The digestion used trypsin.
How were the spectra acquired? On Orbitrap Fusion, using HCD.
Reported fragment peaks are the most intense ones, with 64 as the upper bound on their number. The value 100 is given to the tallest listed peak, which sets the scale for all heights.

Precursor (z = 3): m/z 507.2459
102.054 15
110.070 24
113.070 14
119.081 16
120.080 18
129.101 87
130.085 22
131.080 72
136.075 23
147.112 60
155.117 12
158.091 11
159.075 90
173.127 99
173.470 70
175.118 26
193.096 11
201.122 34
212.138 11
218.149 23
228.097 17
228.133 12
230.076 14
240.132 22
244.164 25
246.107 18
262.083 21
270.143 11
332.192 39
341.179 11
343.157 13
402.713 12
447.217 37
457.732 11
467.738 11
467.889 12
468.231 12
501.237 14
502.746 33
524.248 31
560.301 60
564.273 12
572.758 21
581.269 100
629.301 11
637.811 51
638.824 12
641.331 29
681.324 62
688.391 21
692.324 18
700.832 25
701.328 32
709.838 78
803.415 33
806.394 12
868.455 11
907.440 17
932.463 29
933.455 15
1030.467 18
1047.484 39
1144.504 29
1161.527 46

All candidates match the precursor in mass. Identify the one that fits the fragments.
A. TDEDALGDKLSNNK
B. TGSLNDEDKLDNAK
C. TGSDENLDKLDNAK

The answer is B. Matched fragment ions of the b and y series: 3 for A, 17 for B and 12 for C.

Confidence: 0.99
Marked peaks:
102.054 immonium E
129.101 y1-H2O
130.085 y1-NH3
131.080 a2
147.112 y1
159.075 b2
201.122 y2-NH3
218.149 y2
228.097 b3-H2O
228.133 internal-LN
230.076 internal-ND
246.107 b3
332.192 y3
341.179 b4-H2O
343.157 internal-LND
447.217 y4
457.732 y8-H2O^2
501.237 parent-H2O^3
524.248 y9^2
560.301 y5
572.758 y10-NH3^2
581.269 y10^2
629.301 y11-NH3^2
637.811 y11^2
681.324 y12^2
688.391 y6
700.832 y13-H2O^2
701.328 y13-NH3^2
709.838 y13^2
803.415 y7
932.463 y8
1030.467 y9-NH3
1047.484 y9
1144.504 y10-NH3
1161.527 y10